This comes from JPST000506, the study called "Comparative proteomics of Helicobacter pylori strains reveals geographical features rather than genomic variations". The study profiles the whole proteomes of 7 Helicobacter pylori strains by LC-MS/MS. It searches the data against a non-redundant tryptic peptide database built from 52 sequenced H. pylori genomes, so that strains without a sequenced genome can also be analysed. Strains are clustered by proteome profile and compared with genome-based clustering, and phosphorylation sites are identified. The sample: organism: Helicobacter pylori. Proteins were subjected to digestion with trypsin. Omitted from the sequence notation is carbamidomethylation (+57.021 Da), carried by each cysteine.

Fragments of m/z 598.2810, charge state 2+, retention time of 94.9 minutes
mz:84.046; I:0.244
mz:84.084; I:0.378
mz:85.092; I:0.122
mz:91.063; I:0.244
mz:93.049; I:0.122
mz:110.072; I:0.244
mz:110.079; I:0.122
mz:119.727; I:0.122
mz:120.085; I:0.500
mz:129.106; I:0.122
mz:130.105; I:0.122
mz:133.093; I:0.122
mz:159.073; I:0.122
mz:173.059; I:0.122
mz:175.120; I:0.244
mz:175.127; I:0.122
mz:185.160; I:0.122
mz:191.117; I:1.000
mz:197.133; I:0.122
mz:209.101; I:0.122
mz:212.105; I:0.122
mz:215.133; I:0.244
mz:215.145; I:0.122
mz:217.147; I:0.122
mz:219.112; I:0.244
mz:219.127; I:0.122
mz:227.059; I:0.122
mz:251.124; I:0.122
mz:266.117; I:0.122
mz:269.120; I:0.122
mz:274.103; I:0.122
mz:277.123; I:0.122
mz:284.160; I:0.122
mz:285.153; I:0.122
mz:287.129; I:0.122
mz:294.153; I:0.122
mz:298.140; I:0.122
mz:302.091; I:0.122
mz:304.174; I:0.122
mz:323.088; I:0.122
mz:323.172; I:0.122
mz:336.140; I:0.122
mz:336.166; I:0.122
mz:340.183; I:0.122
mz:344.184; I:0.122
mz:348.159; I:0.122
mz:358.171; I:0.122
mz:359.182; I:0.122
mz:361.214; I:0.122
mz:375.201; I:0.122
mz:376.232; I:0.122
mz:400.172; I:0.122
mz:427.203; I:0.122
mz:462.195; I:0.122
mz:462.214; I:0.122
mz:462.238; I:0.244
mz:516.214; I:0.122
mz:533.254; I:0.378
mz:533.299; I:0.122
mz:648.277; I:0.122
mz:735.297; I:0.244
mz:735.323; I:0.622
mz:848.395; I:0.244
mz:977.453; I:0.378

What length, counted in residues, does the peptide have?
Residues: 11.

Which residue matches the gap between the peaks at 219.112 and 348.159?
For a gap of 129.047, the match is glutamate (E), with residue mass 129.043.

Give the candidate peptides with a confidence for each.
AFELSDASAER - 99%

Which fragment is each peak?
y1 175.120; y3 375.201; y4 462.238; y5 533.254; y6 648.277; y7 735.323; y8 848.395; y9 977.453; b2 219.112; b3 348.159; y2-NH3 287.129; y3-NH3 358.171; a2 191.117; int. SDA 274.103; immonium E-H2O 84.046

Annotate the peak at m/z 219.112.
mz=219.112; ion=b2; description=the first 2 residues (AF), charge 1+

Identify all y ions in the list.
y1, y3, y4, y5, y6, y7, y8 and y9.

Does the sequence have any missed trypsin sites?
No missed cleavages.

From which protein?
Aconitate hydratase B (acnB, P56418, Helicobacter pylori), residues 583 to 593.